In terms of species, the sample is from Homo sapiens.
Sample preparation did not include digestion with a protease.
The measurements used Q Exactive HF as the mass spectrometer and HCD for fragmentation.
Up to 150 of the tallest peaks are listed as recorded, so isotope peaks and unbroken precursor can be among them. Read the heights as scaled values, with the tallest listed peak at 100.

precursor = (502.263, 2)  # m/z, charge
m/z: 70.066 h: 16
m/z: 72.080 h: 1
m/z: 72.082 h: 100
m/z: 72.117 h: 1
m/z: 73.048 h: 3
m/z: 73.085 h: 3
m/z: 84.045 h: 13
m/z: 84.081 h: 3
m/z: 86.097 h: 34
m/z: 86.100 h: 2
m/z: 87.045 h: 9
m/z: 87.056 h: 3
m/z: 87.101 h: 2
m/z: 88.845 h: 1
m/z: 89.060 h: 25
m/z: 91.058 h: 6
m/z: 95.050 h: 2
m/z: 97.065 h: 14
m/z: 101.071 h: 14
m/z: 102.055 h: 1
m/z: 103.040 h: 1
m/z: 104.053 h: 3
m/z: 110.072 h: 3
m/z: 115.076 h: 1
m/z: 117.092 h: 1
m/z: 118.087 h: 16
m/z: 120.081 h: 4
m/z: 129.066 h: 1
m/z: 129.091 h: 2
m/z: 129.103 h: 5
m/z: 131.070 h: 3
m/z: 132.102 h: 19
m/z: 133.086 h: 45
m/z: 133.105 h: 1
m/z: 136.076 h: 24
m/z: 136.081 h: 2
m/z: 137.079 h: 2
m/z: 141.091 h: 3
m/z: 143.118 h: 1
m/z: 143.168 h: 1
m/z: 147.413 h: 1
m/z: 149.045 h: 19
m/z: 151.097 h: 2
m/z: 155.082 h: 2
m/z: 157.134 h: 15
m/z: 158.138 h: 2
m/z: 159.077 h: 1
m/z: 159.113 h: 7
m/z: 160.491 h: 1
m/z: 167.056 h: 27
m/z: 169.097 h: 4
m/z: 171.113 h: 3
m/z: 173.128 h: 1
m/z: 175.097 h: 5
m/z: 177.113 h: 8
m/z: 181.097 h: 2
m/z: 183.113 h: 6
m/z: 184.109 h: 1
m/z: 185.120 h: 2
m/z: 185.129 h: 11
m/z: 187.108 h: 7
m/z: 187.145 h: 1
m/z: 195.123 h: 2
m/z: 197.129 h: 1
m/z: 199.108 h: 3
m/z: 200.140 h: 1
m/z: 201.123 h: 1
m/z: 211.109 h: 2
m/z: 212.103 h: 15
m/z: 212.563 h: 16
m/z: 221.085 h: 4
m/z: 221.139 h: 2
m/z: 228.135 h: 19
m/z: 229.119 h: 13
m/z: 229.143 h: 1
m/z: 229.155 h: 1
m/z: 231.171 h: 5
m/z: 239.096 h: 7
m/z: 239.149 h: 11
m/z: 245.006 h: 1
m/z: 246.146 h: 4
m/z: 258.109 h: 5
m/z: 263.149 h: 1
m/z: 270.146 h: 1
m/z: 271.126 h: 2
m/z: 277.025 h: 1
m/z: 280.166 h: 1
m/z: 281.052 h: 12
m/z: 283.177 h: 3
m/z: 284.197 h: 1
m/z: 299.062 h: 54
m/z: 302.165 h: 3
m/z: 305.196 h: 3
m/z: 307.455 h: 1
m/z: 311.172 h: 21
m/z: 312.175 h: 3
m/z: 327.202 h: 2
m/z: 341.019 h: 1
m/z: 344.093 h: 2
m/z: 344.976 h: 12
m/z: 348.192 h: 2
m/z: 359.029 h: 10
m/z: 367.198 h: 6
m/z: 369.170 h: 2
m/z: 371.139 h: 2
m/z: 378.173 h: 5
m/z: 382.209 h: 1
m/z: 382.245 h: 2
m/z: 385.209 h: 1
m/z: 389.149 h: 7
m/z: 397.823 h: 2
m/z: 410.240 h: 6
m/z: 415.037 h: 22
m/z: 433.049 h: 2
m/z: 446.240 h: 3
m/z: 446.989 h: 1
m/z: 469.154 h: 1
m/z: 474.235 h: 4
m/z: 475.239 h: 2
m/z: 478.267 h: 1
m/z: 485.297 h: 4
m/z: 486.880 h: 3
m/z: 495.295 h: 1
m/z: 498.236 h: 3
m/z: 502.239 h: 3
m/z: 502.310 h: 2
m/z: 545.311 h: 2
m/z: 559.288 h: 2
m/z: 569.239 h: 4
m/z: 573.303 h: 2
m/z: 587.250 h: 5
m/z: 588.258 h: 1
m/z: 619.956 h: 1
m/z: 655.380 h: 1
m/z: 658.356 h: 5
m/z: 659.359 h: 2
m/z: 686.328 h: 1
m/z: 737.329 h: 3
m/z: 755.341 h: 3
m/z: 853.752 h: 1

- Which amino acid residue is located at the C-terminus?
  Residue: leucine or isoleucine (L/I).

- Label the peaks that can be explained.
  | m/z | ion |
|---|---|
| 72.082 | imm(V) |
| 86.097 | imm(L/I) |
| 132.102 | y1 |
| 70.066 | imm(P) |
| 101.071 | a1 |
| 84.045 | imm(E-H2O) |
| 389.149 | b3 |
| 258.109 | b2 |
| 231.171 | y2 |
| 587.250 | b5 |
| 569.239 | b5-H2O |
| 104.053 | imm(M) |
| 755.341 | b7-H2O |
| 73.085 | imm(V) iso1 |
| 371.139 | b3-H2O |
| 588.258 | b5 iso1 |
| 133.105 | y1 iso1 |
| 385.209 | int(PTVS) |
| 102.055 | imm(E) |

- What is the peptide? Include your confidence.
  QEMPTVSVL (confidence 0.95)

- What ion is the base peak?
  Ion: imm(V). m/z: 72.082. Corresponds to the immonium ion of valine.